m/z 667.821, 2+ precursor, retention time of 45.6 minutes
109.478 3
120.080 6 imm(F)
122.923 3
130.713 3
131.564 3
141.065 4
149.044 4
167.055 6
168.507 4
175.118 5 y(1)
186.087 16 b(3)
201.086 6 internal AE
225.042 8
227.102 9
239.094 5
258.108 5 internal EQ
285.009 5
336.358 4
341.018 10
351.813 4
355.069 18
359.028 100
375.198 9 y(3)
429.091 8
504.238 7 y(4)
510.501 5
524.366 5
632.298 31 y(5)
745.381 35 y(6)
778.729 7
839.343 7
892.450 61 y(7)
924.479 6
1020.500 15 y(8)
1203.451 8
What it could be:
1) GGAEQFIQEAER (99%)
Explained intensity: 45%
Bonds covered: 8 of 11
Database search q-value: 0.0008
Observed mass: 1333.627 Da
Residues whose order the peaks leave open: G1-A3, A10-E11

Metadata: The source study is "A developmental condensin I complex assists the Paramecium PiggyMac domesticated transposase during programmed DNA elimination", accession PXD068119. The biological source of the sample is Paramecium tetraurelia. Enzymatic digestion was performed using trypsin. Run on timsTOF Pro 2.